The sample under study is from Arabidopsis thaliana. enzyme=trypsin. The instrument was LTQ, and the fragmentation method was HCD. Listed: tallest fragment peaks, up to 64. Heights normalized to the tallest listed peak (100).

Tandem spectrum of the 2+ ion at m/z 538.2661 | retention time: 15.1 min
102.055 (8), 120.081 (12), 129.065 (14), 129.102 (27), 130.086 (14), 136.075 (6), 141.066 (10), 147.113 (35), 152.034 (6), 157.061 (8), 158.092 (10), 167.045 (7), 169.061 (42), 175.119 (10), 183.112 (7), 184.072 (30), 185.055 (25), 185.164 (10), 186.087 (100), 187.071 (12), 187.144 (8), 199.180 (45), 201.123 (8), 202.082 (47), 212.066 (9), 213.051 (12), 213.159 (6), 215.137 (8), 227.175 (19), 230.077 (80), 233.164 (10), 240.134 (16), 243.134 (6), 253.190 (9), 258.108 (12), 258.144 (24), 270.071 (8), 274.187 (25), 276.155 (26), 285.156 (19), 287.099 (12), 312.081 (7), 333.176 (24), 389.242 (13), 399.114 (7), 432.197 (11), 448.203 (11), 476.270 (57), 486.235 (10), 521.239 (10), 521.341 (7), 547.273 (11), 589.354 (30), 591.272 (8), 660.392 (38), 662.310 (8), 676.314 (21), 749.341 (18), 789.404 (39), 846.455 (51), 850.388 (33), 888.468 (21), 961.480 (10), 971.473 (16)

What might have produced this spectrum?
1. NDGEAISIEK - firm, 99%

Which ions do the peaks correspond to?
147.113 y1, 276.155 y2, 389.242 y3, 476.270 y4, 589.354 y5, 660.392 y6, 846.455 y8, 961.480 y9, 230.077 b2, 287.099 b3, 129.102 y1-H2O, 130.086 y1-NH3, 258.144 y2-H2O, 212.066 b2-H2O, 213.051 b2-NH3, 270.071 b3-NH3, 399.114 b4-NH3, 202.082 a2, 258.108 internal GEA, 102.055 immonium E
Probably co-isolated: GQVLEVDGEK/2 at m/z 537.28, with 186.087 b2, 285.156 b3, 333.176 y3, 448.203 y4, 547.273 y5, 676.314 y6, 888.468 y8